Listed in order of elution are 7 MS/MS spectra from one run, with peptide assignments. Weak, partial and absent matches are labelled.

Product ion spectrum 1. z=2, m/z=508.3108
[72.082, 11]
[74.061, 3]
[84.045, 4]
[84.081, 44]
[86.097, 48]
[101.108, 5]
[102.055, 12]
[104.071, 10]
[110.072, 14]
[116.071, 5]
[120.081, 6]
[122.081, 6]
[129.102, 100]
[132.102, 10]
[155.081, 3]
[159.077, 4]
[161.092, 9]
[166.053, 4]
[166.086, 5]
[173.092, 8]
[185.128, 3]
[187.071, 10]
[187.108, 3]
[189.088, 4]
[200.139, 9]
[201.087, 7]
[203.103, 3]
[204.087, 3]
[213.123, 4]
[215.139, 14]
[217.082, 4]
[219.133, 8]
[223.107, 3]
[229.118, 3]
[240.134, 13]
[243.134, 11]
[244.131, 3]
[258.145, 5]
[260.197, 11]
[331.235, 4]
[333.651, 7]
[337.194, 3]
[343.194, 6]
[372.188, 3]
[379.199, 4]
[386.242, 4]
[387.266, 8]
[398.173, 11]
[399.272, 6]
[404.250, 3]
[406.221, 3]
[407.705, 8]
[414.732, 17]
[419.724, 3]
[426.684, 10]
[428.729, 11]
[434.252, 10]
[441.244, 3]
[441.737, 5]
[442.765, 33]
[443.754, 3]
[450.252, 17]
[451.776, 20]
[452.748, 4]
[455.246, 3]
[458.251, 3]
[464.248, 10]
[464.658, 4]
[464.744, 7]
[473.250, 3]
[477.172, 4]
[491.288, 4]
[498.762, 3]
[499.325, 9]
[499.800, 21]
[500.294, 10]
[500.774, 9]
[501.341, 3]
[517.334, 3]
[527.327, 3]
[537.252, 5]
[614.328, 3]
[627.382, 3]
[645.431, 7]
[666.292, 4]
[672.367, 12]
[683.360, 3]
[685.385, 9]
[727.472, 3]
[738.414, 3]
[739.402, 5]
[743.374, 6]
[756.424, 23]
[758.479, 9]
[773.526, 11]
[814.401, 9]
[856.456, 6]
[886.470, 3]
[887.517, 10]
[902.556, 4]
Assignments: 132.102 -> y1+; 260.197 -> y2+; 331.235 -> y3+; 501.341 -> y5+; 758.479 -> y7+; 887.517 -> y8+; 258.145 -> b2+; 386.242 -> b3+; 685.385 -> b6+; 343.194 -> b6++; 756.424 -> b7+; 442.765 -> b8++; 240.134 -> b2-H2O+; 738.414 -> b7-H2O+; 739.402 -> b7-NH3+; 434.252 -> b8-NH3++; 101.108 -> a1+; 499.800 -> p-NH3++; 84.045 -> E-H2O immonium; 84.081 -> K-NH3 immonium; 86.097 -> L/I immonium; 102.055 -> E immonium
Proposed peptide: KEKEGIAKI, confident, 99%
Formula: C45H82N12O14
Share of listed intensity explained: 33%
Cleavages seen: 7 of 8
Protein: Lymphocyte antigen 75 (LY75, O60449)

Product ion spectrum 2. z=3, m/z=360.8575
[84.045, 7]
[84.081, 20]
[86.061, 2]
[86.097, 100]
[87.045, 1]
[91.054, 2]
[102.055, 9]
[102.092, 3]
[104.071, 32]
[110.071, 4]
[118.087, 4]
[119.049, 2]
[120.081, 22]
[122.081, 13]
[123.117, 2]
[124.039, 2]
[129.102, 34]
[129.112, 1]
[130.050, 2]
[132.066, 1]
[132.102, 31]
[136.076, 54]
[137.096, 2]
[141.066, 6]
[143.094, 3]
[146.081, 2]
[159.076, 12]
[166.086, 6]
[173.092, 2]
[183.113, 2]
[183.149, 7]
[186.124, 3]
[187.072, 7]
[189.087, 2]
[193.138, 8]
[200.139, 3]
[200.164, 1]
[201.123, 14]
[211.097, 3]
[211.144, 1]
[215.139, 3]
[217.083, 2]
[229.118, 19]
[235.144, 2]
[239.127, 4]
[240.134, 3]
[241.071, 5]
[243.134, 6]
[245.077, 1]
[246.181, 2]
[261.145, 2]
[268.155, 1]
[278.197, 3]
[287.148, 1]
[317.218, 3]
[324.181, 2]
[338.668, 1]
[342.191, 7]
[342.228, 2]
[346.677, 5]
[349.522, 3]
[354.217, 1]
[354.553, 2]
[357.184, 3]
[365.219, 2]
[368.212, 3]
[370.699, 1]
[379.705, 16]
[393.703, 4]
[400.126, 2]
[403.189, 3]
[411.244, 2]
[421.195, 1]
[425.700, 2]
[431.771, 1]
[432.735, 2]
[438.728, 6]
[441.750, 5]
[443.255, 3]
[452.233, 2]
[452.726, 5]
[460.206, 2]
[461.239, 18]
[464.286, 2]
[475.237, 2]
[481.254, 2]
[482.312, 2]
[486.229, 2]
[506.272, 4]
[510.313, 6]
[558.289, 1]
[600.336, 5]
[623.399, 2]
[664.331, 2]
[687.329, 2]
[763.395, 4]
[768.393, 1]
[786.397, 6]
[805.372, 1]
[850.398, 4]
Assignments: 132.102 -> y1+; 187.072 -> b2+; 443.255 -> b4+; 558.289 -> b5+; 687.329 -> b6+; 786.397 -> b7+; 393.703 -> b7++; 475.237 -> b8++; 768.393 -> b7-H2O+; 159.076 -> a2+; 84.045 -> E-H2O immonium; 84.081 -> K-NH3 immonium; 86.097 -> L/I immonium; 102.055 -> E immonium; 136.076 -> Y immonium
Proposed peptide: GEKKDEVYL, confident, 98%
Formula: C48H77N11O17
Share of listed intensity explained: 40%
Cleavages seen: 6 of 8
Protein: Glycogen synthase kinase-3 beta (GSK3B, P49841)

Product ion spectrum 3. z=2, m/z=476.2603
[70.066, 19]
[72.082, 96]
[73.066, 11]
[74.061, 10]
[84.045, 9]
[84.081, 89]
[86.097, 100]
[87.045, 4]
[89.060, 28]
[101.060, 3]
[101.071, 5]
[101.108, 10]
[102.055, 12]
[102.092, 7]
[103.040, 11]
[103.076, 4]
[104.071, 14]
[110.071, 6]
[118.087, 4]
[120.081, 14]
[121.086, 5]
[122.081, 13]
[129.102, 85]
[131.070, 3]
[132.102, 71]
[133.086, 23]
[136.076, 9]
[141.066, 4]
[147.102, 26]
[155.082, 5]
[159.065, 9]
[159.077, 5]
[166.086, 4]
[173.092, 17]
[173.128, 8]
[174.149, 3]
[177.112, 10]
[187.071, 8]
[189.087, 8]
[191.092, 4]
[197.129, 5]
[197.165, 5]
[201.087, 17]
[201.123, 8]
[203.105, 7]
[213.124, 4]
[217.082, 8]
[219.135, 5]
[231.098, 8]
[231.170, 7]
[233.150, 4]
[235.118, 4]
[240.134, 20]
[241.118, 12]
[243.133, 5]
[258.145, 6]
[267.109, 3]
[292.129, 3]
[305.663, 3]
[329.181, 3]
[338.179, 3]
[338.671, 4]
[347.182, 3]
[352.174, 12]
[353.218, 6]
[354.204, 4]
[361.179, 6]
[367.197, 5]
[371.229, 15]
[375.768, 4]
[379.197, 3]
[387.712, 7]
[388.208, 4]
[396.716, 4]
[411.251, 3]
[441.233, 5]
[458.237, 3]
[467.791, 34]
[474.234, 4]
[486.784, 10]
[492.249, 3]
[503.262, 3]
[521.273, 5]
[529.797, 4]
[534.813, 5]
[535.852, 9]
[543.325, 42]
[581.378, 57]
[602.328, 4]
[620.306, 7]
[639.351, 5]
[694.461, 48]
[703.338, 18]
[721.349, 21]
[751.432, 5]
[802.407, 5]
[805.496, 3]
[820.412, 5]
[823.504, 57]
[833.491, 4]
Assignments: 132.102 -> y1+; 231.170 -> y2+; 751.432 -> y6+; 201.087 -> b2+; 329.181 -> b3+; 492.249 -> b4+; 620.306 -> b5+; 721.349 -> b6+; 361.179 -> b6++; 820.412 -> b7+; 474.234 -> b4-H2O+; 703.338 -> b6-H2O+; 352.174 -> b6-H2O++; 802.407 -> b7-H2O+; 173.092 -> a2+; 521.273 -> int(KYQT); 72.082 -> V immonium; 74.061 -> T immonium; 84.045 -> E-H2O immonium; 84.081 -> K-NH3 immonium; 86.097 -> L/I immonium; 101.071 -> Q immonium; 101.108 -> K immonium; 102.055 -> E immonium; 136.076 -> Y immonium
Proposed peptide: AEKYQTVI, confident, 99%
Formula: C43H70N10O14
Share of listed intensity explained: 40%
Cleavages seen: 6 of 7
Protein: Squalene synthase (FDFT1, P37268)
Probably mixed in: KELPRPVL (2+, m/z 476.30): 258.145 -> b2+; 371.229 -> b3+; 581.378 -> y5+; 694.461 -> y6+; 823.504 -> y7+

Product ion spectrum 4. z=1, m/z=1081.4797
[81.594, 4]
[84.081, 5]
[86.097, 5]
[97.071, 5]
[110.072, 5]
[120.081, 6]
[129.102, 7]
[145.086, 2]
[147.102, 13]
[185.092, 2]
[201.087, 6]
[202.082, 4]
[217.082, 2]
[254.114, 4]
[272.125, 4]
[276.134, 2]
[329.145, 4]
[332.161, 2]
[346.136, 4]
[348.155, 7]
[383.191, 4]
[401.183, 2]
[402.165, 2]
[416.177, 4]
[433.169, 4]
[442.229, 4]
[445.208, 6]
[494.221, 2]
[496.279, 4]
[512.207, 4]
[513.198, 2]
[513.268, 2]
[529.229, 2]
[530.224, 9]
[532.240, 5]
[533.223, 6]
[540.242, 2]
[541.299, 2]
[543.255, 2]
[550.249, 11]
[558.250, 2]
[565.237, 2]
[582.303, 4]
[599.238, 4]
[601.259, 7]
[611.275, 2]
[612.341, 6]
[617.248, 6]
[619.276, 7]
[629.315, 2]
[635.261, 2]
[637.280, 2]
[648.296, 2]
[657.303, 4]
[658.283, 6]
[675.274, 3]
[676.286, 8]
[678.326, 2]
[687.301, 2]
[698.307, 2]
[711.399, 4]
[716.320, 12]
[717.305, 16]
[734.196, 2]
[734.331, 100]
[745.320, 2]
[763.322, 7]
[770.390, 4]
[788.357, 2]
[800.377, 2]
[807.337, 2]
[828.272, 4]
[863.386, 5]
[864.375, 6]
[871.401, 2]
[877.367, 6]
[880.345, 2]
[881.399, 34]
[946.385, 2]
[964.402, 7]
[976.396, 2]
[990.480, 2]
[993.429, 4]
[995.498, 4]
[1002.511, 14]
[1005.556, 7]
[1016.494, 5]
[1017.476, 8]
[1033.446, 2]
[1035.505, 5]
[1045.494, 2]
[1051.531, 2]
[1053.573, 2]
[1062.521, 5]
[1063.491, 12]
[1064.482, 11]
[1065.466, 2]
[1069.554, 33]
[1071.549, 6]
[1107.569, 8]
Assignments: 550.249 -> y6+; 637.280 -> y7+; 734.331 -> y8+; 881.399 -> y9+; 201.087 -> b2+; 348.155 -> b3+; 445.208 -> b4+; 532.240 -> b5+; 619.276 -> b6+; 763.322 -> b8+; 877.367 -> b9+; 964.402 -> b10+; 533.223 -> y6-NH3+; 716.320 -> y8-H2O+; 717.305 -> y8-NH3+; 863.386 -> y9-H2O+; 864.375 -> y9-NH3+; 601.259 -> b6-H2O+; 658.283 -> b7-H2O+; 745.320 -> b8-H2O+; 946.385 -> b10-H2O+; 185.092 -> int(PS); 202.082 -> int(SN); 254.114 -> int(PSS-H2O); 272.125 -> int(PSS); 329.145 -> int(PSSG); 332.161 -> int(FPS); 346.136 -> int(SGSN); 416.177 -> int(PSSGS); 530.224 -> int(PSSGSN); 120.081 -> F immonium
Proposed peptide: AEFPSSGSNSV, confident, 99%
Formula: C45H68N12O19
Share of listed intensity explained: 51%
Cleavages seen: 8 of 10
Protein: AT-rich interactive domain-containing protein 4B (ARID4B, Q4LE39)

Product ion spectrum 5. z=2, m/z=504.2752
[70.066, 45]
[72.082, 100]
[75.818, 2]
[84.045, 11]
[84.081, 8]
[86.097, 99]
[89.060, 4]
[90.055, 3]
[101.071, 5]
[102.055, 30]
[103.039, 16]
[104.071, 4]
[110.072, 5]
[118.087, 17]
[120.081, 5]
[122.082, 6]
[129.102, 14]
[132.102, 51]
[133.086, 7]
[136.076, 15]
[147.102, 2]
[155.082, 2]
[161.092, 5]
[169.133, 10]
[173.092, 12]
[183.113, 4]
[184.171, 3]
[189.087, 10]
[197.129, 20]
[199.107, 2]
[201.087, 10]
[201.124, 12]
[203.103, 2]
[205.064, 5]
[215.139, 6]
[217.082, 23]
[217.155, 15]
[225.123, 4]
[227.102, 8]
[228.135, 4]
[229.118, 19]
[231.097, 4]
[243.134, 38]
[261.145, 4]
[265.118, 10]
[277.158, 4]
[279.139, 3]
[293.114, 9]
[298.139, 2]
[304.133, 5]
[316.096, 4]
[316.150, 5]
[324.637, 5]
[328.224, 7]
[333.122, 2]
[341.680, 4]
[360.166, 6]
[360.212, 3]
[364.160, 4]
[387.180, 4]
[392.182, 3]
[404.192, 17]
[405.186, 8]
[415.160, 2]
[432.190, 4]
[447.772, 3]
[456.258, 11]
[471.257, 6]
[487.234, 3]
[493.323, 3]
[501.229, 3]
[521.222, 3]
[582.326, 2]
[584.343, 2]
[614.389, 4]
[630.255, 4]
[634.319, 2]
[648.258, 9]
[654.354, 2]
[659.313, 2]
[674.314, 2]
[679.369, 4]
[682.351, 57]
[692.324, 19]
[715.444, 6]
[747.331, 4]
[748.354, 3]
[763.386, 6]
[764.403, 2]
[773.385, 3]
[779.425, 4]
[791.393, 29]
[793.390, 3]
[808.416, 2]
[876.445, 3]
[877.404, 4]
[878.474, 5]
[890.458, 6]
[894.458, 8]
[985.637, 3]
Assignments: 132.102 -> y1+; 261.145 -> y2+; 779.425 -> y6+; 894.458 -> y7+; 229.118 -> b2+; 584.343 -> b5+; 876.445 -> b7+; 243.134 -> y2-H2O+; 201.124 -> a2+; 392.182 -> int(VYE); 471.257 -> int(DQKV); 72.082 -> V immonium; 84.045 -> E-H2O immonium; 84.081 -> K-NH3 immonium; 86.097 -> L/I immonium; 101.071 -> Q immonium; 102.055 -> E immonium; 136.076 -> Y immonium
Proposed peptide: IDQKVYEL, doubtful, 30%; or IDQKVYEI, doubtful, 30%; or something unlisted, tentative, 40%
These differ only by I and L, which have the same mass.

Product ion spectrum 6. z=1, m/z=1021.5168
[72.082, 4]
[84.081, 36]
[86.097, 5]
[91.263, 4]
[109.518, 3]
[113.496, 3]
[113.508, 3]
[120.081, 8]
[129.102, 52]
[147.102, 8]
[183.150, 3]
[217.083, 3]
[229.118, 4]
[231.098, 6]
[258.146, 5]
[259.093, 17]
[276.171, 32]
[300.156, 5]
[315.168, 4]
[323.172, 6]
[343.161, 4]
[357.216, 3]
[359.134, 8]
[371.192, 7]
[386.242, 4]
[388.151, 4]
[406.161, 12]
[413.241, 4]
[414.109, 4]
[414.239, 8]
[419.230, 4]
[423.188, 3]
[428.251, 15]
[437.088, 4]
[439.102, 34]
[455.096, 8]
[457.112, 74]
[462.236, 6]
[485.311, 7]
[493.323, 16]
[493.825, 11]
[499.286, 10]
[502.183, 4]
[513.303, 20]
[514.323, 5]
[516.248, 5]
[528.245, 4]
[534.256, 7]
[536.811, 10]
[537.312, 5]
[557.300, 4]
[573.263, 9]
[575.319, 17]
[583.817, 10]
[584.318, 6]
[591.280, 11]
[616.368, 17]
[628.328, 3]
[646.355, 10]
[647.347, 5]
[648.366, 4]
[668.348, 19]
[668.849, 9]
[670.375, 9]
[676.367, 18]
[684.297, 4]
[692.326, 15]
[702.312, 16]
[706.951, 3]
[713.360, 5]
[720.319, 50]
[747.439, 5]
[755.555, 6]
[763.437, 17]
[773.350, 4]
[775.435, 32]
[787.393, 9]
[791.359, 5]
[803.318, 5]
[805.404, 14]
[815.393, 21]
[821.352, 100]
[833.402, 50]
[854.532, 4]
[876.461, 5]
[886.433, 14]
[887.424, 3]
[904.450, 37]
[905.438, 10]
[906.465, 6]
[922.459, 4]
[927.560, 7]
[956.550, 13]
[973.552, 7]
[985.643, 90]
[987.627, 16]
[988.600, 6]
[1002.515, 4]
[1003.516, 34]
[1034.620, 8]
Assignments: 616.368 -> y6+; 763.437 -> y7+; 259.093 -> b2+; 406.161 -> b3+; 534.256 -> b4+; 591.280 -> b5+; 720.319 -> b6+; 833.402 -> b7+; 904.450 -> b8+; 413.241 -> y4-H2O+; 516.248 -> b4-H2O+; 573.263 -> b5-H2O+; 702.312 -> b6-H2O+; 815.393 -> b7-H2O+; 886.433 -> b8-H2O+; 887.424 -> b8-NH3+; 231.098 -> a2+; 692.326 -> a6+; 1003.516 -> p-H2O+; 300.156 -> int(GEI); 315.168 -> int(KGE); 371.192 -> int(GEIA); 428.251 -> int(KGEI); 462.236 -> int(EFKG); 72.082 -> V immonium; 84.081 -> K-NH3 immonium; 86.097 -> L/I immonium; 120.081 -> F immonium
Proposed peptide: EEFKGEIAV, confident, 99%
Formula: C46H72N10O16
Share of listed intensity explained: 34%
Cleavages seen: 7 of 8
Protein: Hydroxysteroid dehydrogenase-like protein 2 (HSDL2, Q6YN16)

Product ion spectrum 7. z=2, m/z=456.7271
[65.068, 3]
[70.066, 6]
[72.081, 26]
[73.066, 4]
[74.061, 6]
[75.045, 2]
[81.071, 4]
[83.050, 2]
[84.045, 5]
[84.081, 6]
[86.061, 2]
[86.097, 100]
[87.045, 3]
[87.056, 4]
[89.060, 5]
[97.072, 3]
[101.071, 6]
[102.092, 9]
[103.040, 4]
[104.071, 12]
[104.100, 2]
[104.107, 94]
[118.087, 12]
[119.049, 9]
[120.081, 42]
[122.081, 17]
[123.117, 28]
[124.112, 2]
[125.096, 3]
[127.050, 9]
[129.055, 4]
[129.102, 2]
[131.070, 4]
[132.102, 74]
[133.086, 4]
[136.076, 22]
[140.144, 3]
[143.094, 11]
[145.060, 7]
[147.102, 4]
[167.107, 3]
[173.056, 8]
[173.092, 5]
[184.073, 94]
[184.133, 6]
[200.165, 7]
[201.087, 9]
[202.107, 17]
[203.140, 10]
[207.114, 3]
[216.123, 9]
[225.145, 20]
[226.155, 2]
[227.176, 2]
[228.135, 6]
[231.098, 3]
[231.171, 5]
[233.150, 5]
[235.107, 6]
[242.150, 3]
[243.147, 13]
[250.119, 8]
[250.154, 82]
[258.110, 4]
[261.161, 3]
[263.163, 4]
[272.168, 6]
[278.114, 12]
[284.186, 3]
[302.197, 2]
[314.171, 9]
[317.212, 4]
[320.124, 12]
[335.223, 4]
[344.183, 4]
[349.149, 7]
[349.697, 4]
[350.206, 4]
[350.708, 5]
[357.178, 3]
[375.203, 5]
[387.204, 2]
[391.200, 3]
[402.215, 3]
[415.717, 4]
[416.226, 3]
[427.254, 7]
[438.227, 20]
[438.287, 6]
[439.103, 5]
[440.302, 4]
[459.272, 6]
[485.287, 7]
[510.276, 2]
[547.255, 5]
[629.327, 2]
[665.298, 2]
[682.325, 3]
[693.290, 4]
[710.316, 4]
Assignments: 132.102 -> y1+; 203.140 -> y2+; 173.056 -> b2+; 320.124 -> b3+; 547.255 -> b5+; 710.316 -> b6+; 693.290 -> b6-NH3+; 145.060 -> a2+; 682.325 -> a6+; 349.149 -> int(NYA); 375.203 -> int(FLN); 391.200 -> int(LNY); 86.097 -> L/I immonium; 87.056 -> N immonium; 120.081 -> F immonium; 136.076 -> Y immonium
Proposed peptide: GDFLNYAL, fairly confident, 90%
Formula: C43H61N9O13
Share of listed intensity explained: 29%
Cleavages seen: 5 of 7
Protein: E3 ubiquitin-protein ligase UBR5 (UBR5, O95071)

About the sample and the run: Source species: Homo sapiens. Experimental condition: strain: HMy2.C1R transfected with HLA-B*40:02; material: B lymphoblastoid cells; extract: HLA class I-bound peptides (W6/32 immunoaffinity, acid elution). Digestion enzyme: none used. Which instrument and fragmentation? Q Exactive and HCD.